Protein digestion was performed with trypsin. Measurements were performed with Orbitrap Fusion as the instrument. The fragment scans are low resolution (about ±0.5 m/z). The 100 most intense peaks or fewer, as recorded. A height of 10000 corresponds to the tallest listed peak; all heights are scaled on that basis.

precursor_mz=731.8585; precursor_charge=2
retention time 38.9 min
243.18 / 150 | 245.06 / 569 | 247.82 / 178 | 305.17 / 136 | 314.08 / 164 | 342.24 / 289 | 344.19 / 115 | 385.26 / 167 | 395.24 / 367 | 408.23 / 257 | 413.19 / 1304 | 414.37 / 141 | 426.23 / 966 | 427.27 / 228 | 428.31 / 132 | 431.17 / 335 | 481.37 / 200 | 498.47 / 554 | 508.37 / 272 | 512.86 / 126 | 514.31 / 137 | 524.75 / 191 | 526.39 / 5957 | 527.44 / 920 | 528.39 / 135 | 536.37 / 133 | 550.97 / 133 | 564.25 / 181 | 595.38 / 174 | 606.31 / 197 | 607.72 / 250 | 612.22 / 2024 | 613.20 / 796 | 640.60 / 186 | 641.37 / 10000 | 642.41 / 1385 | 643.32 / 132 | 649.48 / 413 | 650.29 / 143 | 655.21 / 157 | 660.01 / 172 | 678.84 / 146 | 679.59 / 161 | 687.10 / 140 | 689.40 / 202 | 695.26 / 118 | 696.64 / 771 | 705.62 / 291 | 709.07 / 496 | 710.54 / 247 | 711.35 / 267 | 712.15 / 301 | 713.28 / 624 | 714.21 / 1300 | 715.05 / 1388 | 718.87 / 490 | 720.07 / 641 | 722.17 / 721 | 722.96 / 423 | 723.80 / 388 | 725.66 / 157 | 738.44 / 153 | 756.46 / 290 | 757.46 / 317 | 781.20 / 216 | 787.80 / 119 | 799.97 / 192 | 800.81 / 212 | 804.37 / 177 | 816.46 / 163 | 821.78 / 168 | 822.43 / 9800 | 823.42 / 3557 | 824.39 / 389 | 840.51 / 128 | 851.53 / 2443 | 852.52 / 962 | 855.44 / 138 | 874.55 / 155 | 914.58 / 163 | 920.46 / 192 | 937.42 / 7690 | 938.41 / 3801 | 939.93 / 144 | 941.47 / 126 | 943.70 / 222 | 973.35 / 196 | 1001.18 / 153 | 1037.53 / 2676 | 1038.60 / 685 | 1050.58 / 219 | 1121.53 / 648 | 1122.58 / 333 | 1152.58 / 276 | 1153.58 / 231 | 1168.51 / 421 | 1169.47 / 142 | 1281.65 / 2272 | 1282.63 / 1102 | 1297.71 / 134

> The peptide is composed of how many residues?
12 residues long.

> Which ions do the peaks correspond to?
426.23 y(3) +DEY | 612.22 y(4) +W | 822.43 y(6) +PI | 937.42 y(7) +D | 1050.58 y(8) +L | 1121.53 y(9) +A | 342.24 b(3) +VIE | 413.19 b(4) +A | 526.39 b(5) +L | 641.37 b(6) +D | 851.53 b(8) +PI | 1037.53 b(9) +W | 1152.58 b(10) +D | 1281.65 b(11) +E | 408.23 y(3)-H2O | 395.24 b(4)-H2O | 508.37 b(5)-H2O | 498.47 a(5) | 414.37 b(4) isotope | 427.27 y(3) isotope | 527.44 b(5) isotope | 613.20 y(4) isotope | 642.41 b(6) isotope | 823.42 y(6) isotope | 852.52 b(8) isotope | 938.41 y(7) isotope | 1038.60 b(9) isotope | 1122.58 y(9) isotope | 1153.58 b(10) isotope | 1282.63 b(11) isotope

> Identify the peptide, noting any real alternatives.
VIEALDPIWDEY
Probability correct: 99%

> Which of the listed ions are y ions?
y3, y4, y6, y7, y8 and y9.

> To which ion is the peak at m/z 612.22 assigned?
That's y(4) at m/z 612.22, in other words the last 4 residues (WDEY), charge 1+.

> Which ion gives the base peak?
The ion b(6) gives the peak at m/z 641.37; it corresponds to the first 6 residues (VIEALD), charge 1+.